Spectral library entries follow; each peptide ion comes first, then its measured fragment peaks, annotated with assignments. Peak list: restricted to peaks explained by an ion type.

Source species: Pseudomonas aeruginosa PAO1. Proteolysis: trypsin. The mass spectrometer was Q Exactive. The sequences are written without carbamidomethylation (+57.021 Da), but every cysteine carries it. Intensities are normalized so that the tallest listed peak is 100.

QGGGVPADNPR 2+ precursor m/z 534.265
84.045;5 = Q-NH3 immonium, 101.071;6 = a1, 158.093;2 = a2, 168.077;5 = b2-H2O, 169.097;3 = int(PA), 175.119;3 = y1
186.087;5 = b2, 226.082;3 = b3-NH3, 255.145;3 = y2-NH3, 271.141;3 = int(GGGV), 272.173;7 = y2, 282.120;7 = b4-H2O
283.103;16 = b4-NH3, 284.124;4 = int(PAD), 300.131;7 = b4, 335.169;22 = y6^2, 371.202;6 = a5, 381.188;12 = b5-H2O
382.170;3 = b5-NH3, 386.215;18 = y3, 398.168;1 = int(PADN), 399.199;4 = b5, 501.241;3 = y4, 525.260;39 = precursor-H2O^2
572.280;6 = y5, 652.307;3 = y6-NH3, 664.305;3 = b8-H2O, 669.332;100 = y6, 768.403;3 = y7, 825.418;3 = y8
882.446;6 = y9, 939.457;5 = y10
P(correct): 99%

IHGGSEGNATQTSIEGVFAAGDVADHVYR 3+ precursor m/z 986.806
217.081;5 = int(SE), 219.111;6 = int(FA), 223.155;5 = a2, 251.150;43 = b2, 338.179;15 = y2, 430.221;6 = y7^2
437.251;7 = y3, 516.251;11 = y9^2, 517.734;5 = b11-H2O^2, 526.735;5 = b11^2, 527.239;6 = b11^2 isotope, 551.764;8 = y10^2
574.308;63 = y4, 581.261;6 = b6, 587.282;5 = y11^2, 611.772;22 = b13-H2O^2, 660.816;24 = y12^2, 668.312;19 = b14-H2O^2
689.332;17 = y5, 741.837;6 = b15^2, 752.331;15 = b8, 760.368;29 = y6, 761.356;30 = b16-H2O^2, 761.840;17 = b16-NH3^2
770.355;18 = b16^2, 770.854;27 = b16^2 isotope, 811.387;8 = b17-NH3^2, 819.889;7 = b17^2, 823.361;22 = b9, 859.437;33 = y7
906.408;7 = b10-H2O, 924.409;14 = b10, 974.471;15 = y8, 1031.486;100 = y9, 1034.474;5 = b11-H2O, 1052.471;15 = b11
1102.523;85 = y10, 1153.518;14 = b12, 1155.547;6 = y11-H2O, 1173.564;67 = y11, 1222.532;18 = b13-H2O, 1240.536;14 = b13
1241.548;16 = b13 isotope, 1320.635;95 = y12, 1321.631;97 = y12 isotope, 1336.623;6 = b14-NH3, 1353.640;8 = b14, 1354.642;12 = y27^2
1355.133;28 = y27^2 isotope, 1419.679;7 = y13, 1476.724;39 = y14, 1477.724;39 = y14 isotope, 1482.689;15 = b15, 1539.701;17 = b16
1605.759;31 = y15, 1606.769;34 = y15 isotope, 1638.756;16 = b17, 1718.853;7 = y16
P(correct): 99%

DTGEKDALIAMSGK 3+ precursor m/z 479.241
102.055;11 = E immonium, 104.053;12 = M immonium, 129.103;44 = y1-H2O, 130.087;12 = y1-NH3, 147.113;20 = y1, 186.124;18 = y2-H2O
189.086;27 = a2, 204.134;21 = y2, 217.082;12 = b2, 273.156;4 = y3-H2O, 291.165;57 = y3, 303.667;4 = y6^2
422.208;51 = y4, 428.251;15 = int(KDAL), 493.244;100 = y5, 517.295;5 = y10^2, 572.797;4 = y11-H2O^2, 573.305;5 = y11-NH3^2
588.307;4 = y6-H2O, 606.328;40 = y6, 628.250;6 = b6-H2O, 646.266;7 = b6, 699.291;6 = b7-H2O, 717.302;45 = b7
812.375;12 = b8-H2O, 830.391;50 = b8, 905.489;5 = y9
P(correct): 99%

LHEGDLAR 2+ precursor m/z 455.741
84.045;2 = E-H2O immonium, 86.097;86 = L/I immonium, 102.055;8 = E immonium, 110.071;42 = H immonium, 157.133;42 = int(LA-CO), 158.093;5 = y1-NH3
175.119;28 = y1, 185.128;18 = int(LA), 223.156;18 = a2, 229.130;3 = y2-NH3, 251.150;67 = b2, 267.110;5 = int(HE)
359.240;17 = y3, 380.192;10 = b3, 399.198;100 = y7^2, 439.156;3 = int(HEGD), 474.270;3 = y4, 531.290;28 = y5
552.243;3 = b5, 642.324;3 = y6-H2O, 660.331;51 = y6
P(correct): 99%

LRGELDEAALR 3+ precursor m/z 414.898
86.097;100 = L/I immonium, 88.040;4 = D immonium, 102.055;16 = E immonium, 127.087;1 = b2-NH3^2, 157.134;3 = int(AL-CO), 158.092;3 = y1-NH3
175.119;23 = y1, 185.129;1 = int(AL), 201.123;1 = int(LD-CO), 215.139;32 = int(EL-CO), 217.082;3 = int(DE-CO), 225.123;1 = int(EL-H2O)
228.632;1 = b4^2, 229.118;1 = int(LD), 243.134;25 = int(EL), 245.075;4 = int(DE), 253.165;5 = b2-NH3, 270.192;3 = b2
271.176;13 = y2-NH3, 288.203;23 = y2, 300.156;1 = int(GEL), 342.686;1 = b6^2, 359.240;33 = y3, 430.277;32 = y4
456.256;22 = b4, 559.320;12 = y5, 569.342;9 = b5, 674.348;5 = y6, 684.367;24 = b6, 795.405;1 = b7-H2O
813.413;10 = b7, 884.450;1 = b8
P(correct): 99%